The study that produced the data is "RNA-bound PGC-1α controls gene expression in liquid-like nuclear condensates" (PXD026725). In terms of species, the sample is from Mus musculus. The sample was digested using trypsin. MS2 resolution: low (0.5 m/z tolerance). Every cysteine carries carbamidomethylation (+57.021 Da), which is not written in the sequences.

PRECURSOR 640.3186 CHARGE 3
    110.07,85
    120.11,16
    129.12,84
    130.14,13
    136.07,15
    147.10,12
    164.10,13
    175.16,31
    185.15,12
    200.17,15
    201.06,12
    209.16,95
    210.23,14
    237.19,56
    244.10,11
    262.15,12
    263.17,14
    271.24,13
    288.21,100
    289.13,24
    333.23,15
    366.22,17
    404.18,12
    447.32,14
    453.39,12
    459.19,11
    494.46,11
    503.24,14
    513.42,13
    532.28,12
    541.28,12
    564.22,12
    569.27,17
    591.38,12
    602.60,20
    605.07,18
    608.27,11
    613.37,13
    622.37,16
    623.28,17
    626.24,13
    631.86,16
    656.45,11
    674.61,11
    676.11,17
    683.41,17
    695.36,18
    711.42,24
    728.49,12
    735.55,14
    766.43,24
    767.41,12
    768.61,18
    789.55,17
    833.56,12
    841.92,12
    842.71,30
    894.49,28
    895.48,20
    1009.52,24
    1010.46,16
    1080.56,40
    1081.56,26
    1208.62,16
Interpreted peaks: 175.16 = y_1 +R, 288.21 = y_2 +I, 532.28 = y_4 +ED, 695.36 = y_5 +Y, 766.43 = y_6 +A, 894.49 = y_7 +Q, 1009.52 = y_8 +D, 1080.56 = y_9 +A, 1208.62 = y_10 +K, 605.07 = y_10(2+), 676.11 = y_12(2+) +AA, 768.61 = y_14(2+) +GQ, 841.92 = y_15(2+) +F, 237.19 = b_2 +HV, 569.27 = b_5 +FGQ, 711.42 = b_7 +AA, 513.42 = b_10(2+) +KAD, 271.24 = y_2-NH3, 366.22 = b_3-H2O, 622.37 = b_6-H2O, 209.16 = a_2, 683.41 = a_7, 110.07 = immonium H, 120.11 = immonium F, 136.07 = immonium Y, 767.41 = y_6 13C, 895.48 = y_7 13C, 1010.46 = y_8 13C, 1081.56 = y_9 13C
Interpretation: HVFGQAAKADQAYEDIR
Confidence: very strong, 99%
Lower-ranked matches: n/a
Modifications: none | Chemical formula: C84H127N25O27 | Cleavages seen: 12 of 16 | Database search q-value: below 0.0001 | Protein: Coronin-6 (Coro6, Q920M5) | Location: 13-29 | Observed mass: 1917.934 Da | Residues whose order the peaks leave open: H1-V2, G4-Q5, E14-D15